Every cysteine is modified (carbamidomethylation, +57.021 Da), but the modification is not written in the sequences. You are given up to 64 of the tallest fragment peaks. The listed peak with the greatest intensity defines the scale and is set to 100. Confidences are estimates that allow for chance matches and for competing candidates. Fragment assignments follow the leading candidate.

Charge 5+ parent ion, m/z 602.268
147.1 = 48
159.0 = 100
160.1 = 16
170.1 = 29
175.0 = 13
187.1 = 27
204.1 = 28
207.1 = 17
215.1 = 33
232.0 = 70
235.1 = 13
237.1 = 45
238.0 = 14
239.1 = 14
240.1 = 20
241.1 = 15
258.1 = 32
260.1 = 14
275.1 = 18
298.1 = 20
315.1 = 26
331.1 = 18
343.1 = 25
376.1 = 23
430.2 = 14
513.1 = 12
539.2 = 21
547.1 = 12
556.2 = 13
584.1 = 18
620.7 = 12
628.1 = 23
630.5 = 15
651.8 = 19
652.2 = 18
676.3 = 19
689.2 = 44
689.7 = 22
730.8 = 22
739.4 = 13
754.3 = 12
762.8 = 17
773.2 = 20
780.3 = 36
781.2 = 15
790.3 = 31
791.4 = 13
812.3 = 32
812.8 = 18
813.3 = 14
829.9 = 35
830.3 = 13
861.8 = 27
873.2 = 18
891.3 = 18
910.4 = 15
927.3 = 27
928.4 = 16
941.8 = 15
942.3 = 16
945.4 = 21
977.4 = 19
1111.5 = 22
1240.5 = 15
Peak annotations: 147.1 -> y1+ | 159.0 -> immonium W | 175.0 -> b2+ | 258.1 -> y2-NH3+ | 275.1 -> y2+ | 343.1 -> b3-H2O+ | 376.1 -> y3+ | 539.2 -> y4+ | 676.3 -> y5+ | 689.2 -> y11++ | 762.8 -> y12++ | 773.2 -> b7-NH3+ or y6-NH3+ | 790.3 -> y6+ | 791.4 -> y6+ isotope | 812.3 -> y13++ | 861.8 -> y14++ | 891.3 -> b8+ | 910.4 -> y7-NH3+ | 927.3 -> y7+ | 928.4 -> y7+ isotope | 941.8 -> y15++ | 945.4 -> y23+++ | 977.4 -> y16++ | 1111.5 -> y9+ | 1240.5 -> y10+
Best match: SSWQEGDTYACVVM(+15.99)HEALHNHYTQK, 99%
Molecular formula: C129H187N37O43S2; Theoretical neutral mass: 3006.3025 Da; Explained intensity: 44%; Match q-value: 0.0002; Observed mass: 3006.304 Da

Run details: Enzyme: trypsin. For these spectra the fragmentation method was HCD. Fragment m/z values are accurate only to about 0.5.